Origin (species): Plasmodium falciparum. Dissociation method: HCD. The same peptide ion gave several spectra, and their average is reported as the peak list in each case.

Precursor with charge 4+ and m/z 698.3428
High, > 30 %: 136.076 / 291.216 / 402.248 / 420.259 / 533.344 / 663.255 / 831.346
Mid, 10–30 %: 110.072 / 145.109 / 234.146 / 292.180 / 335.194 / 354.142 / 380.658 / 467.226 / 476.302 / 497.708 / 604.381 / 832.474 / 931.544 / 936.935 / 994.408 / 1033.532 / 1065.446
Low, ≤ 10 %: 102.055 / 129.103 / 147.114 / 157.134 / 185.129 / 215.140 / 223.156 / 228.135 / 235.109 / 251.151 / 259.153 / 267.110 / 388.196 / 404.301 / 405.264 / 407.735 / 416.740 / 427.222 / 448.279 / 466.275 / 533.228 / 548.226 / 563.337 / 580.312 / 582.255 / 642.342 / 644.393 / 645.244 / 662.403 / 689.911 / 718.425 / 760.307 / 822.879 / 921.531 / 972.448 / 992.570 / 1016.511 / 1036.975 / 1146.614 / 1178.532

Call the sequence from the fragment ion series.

The precursor at m/z 698.3428, charge 4+, has a neutral mass of 2789.342 Da.

The y series goes from the C-terminus, and its starting value is water plus a proton (19.018):
y1 291.216: +272.198 = K(+144.10)
y2 420.259: +129.043 = E
y3 533.344: +113.085 = L/I
y4 604.381: +71.037 = A
y5 718.425: +114.044 = N
y(n) 1033.532: +315.107 = a gap (could be E + W, in either order)
y(n) 1146.614: +113.082 = L/I
The last y ion falls 1643.74 short of MH+, which corresponds to unidentified residues

b series read N-terminus first; origin at a proton (1.007):
b1 259.153: +258.146 = N with the terminal +144.10
b2 388.196: +129.043 = E
b(n) 548.226: +160.030 = a gap (could be C + G, in either order)
b(n) 663.255: +115.029 = D
b(n) 760.307: +97.052 = P
b(n) 831.346: +71.039 = A
b(n) 994.408: +163.062 = Y
b(n) 1065.446: +71.038 = A
b(n) 1178.532: +113.086 = L/I

Between the cleavages of b 1178.532 and y 1146.614, by the precursor mass: 466.21 = unidentified residues

Combined: [+144.1021]-NE<160.030>DPAYAL<466.21>L<315.107>NALEK[+144.1021]. These steps give only the mass of each gap. Mass does not tell L from I, so L stands for either.

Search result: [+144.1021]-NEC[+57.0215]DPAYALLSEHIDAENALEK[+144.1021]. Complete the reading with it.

The gap of 160.030 is C[+57.0215], calculated 160.031.
The gap of 466.21 is LSEH, calculated 466.218.
The gap of 315.107 is DAE, calculated 315.107.
Total: 2789.342 Da calculated, 2789.342 Da from the precursor.

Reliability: 0.99
Peaks accounted for: 291.22 -> y1, 420.26 -> y2, 533.34 -> y3, 604.38 -> y4, 718.43 -> y5, 1033.53 -> y8, 1146.61 -> y9, 642.34 -> y10 2+, 259.15 -> b1, 388.20 -> b2, 548.23 -> b3, 663.26 -> b4, 760.31 -> b5, 831.35 -> b6, 994.41 -> b7, 1065.45 -> b8, 1178.53 -> b9, 822.88 -> b13 2+, 936.94 -> b15 2+, 972.45 -> b16 2+, 1036.98 -> b17 2+, 402.25 -> y2-H2O, 1016.51 -> y8-NH3, 645.24 -> b4-H2O, 157.13 -> int. AL-CO, 185.13 -> int. AL, 223.16 -> int. HI-CO, 235.11 -> int. AY, 251.15 -> int. HI, 267.11 -> int. EH, 354.14 -> int. SEH, 467.23 -> int. LSEH, 102.06 -> E immonium, 110.07 -> H immonium, 136.08 -> Y immonium, 145.11 -> intact tag